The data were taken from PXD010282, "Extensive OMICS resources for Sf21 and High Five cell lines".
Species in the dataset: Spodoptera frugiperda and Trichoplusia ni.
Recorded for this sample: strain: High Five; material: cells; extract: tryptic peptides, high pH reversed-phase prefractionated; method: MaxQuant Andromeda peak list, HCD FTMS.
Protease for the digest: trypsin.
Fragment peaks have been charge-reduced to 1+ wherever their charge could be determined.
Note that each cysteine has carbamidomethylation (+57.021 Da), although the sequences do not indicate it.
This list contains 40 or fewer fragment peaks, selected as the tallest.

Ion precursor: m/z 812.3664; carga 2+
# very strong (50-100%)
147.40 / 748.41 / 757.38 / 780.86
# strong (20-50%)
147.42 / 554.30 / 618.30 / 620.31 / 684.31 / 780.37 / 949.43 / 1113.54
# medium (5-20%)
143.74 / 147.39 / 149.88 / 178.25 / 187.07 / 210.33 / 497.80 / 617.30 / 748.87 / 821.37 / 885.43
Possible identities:
1. GELM(ox)DLQHGSAFM(ox)R: 90%
PTMs: oxidation on M4 and oxidation on M13 | Molecular formula: C67H106N20O23S2 | Monoisotopic mass: 1622.7181 Da | Mass error: +0.1 ppm | Explained intensity: 38% | Protein match: L-lactate dehydrogenase (LOC113506948, A0A5H1ZR53) | Location: 92-105 | Observed mass: 1622.718 Da
Identified fragments: 684.31 -> y6 | 821.37 -> y7 | 949.43 -> y8 | 187.07 -> b2 | 620.31 -> y6-CH4SO | 757.38 -> y7-CH4SO | 885.43 -> y8-CH4SO | 1113.54 -> y10-CH4SO | 780.37 -> p-CH4SO^2